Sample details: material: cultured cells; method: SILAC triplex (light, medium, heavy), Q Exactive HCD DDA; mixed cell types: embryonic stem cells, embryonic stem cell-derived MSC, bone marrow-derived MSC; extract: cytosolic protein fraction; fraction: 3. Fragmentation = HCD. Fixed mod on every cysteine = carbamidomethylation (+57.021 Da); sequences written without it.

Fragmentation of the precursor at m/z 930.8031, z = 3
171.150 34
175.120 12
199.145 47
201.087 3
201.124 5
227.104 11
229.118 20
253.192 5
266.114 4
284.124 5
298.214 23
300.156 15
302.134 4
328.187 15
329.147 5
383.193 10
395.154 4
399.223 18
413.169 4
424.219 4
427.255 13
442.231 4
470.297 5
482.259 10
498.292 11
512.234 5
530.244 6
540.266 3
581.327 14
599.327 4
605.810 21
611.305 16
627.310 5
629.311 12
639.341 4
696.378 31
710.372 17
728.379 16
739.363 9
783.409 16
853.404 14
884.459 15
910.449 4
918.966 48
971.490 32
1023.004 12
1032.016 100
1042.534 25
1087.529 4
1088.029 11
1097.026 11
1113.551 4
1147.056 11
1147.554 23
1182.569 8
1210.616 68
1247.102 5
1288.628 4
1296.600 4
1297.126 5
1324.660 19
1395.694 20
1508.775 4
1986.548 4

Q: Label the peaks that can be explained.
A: 175.120 (y(1)); 599.327 (y(5)); 696.378 (y(6)); 783.409 (y(7)); 884.459 (y(8)); 971.490 (y(9)); 1042.534 (y(10)); 1113.551 (y(11)); 1210.616 (y(12)); 605.810 (y(12)^2+); 1324.660 (y(13)); 1508.775 (y(15)); 918.966 (y(19)^2+); 1032.016 (y(21)^2+); 1147.056 (y(23)^2+); 1182.569 (y(24)^2+); 1247.102 (y(25)^2+); 199.145 (b(2)); 298.214 (b(3)); 427.255 (b(4)); 498.292 (b(5)); 728.379 (b(7)); 1395.694 (b(14)); 910.449 (y(19)-NH3^2+); 1023.004 (y(21)-H2O^2+); 1087.529 (y(22)-H2O^2+); 1088.029 (y(22)-NH3^2+); 581.327 (b(6)-H2O); 710.372 (b(7)-H2O); 171.150 (a(2)); 470.297 (a(5)); 201.087 (internal EA); 201.124 (internal SI); 227.104 (internal EP); 229.118 (internal VE); 284.124 (internal EAT-H2O); 300.156 (internal VEA); 302.134 (internal EAT); 328.187 (internal VVE); 329.147 (internal PSGS); 399.223 (internal VVEA); 442.231 (internal PSGSI); 1147.554 (y(23)^2+ isotope)

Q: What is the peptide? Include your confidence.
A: VVVEATEPEPSGSIANPAASTSPSLSHR
Estimated confidence: 99%

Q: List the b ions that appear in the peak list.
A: b2, b3, b4, b5, b7 and b14.

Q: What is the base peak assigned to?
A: The signal at m/z 1032.016 corresponds to y(21)^2+, namely the last 21 residues (PEPSGSIANPAASTSPSLSHR), charge 2+.